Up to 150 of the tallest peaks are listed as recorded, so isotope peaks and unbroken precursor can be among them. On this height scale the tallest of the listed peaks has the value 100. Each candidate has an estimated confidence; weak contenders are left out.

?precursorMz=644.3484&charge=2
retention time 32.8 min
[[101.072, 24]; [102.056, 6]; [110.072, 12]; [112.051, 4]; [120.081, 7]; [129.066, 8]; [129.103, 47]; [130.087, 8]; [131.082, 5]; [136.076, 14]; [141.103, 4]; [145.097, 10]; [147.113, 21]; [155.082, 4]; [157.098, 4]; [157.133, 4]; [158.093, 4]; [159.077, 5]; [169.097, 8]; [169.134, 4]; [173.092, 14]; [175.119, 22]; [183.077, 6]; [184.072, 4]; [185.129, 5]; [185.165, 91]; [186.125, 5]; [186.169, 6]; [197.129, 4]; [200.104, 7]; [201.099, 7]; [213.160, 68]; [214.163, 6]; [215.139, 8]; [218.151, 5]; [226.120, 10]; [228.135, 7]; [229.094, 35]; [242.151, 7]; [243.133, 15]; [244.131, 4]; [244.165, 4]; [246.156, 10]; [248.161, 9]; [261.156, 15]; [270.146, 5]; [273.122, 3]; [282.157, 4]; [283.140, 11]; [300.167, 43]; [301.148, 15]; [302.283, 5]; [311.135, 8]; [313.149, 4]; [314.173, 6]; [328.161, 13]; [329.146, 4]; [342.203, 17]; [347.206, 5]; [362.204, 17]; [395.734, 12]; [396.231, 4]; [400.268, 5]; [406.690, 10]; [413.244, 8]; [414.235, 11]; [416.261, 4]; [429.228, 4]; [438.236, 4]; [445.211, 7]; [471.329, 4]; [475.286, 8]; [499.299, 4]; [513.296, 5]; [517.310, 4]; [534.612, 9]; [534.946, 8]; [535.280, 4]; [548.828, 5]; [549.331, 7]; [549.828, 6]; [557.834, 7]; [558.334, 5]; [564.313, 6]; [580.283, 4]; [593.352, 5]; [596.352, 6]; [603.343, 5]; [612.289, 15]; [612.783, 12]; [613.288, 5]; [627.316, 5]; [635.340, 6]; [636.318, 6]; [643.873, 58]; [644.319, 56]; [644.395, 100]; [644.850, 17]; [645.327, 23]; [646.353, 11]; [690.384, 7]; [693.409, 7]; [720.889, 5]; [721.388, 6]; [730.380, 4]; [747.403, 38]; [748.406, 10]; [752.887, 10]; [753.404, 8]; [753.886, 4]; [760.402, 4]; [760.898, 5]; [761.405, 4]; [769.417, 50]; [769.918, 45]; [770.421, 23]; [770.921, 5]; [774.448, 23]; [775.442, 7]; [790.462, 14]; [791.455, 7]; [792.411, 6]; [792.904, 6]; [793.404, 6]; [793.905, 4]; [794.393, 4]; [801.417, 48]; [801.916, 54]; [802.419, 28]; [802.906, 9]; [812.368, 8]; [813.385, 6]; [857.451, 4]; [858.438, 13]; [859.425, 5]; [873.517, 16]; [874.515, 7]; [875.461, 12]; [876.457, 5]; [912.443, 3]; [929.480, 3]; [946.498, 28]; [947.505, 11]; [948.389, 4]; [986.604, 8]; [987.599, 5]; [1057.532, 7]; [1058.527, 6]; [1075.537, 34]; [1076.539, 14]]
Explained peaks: 101.072: imm. Q | 102.056: imm. E | 129.103: y1-H2O | 130.087: y1-NH3 | 147.113: y1 | 185.165: a2 | 186.169: a2 isotope | 213.160: b2 | 214.163: b2 isotope | 244.131: y2-NH3 | 261.156: y2 | 273.122: internal QGS | 311.135: internal EAQ-H2O | 314.173: internal LEA | 329.146: internal EAQ | 342.203: b3 | 362.204: y3 | 413.244: b4 | 429.228: y8-H2O 2+ | 438.236: y8 2+ | 475.286: y4 | 603.343: y5 | 635.340: p-H2O 2+ | 690.384: y6 | 730.380: y7-NH3 | 747.403: y7 | 748.406: y7 isotope | 857.451: y8-H2O | 858.438: y8-NH3 | 875.461: y8 | 876.457: y8 isotope | 946.498: y9 | 947.505: y9 isotope | 1057.532: y10-H2O | 1058.527: y10-H2O isotope | 1075.537: y10 | 1076.539: y10 isotope
Proposed sequence: VLEAQGSQLTNK (almost certain, 99%)
PTMs: none | Formula: C54H94N16O20 | Explained intensity: 31% | Bonds covered: 10 of 11 | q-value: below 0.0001 | Precursor neutral mass: 1286.682 Da

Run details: Digestion: trypsin. The mass spectrometer used was Q Exactive HF-X, with HCD as the fragmentation method.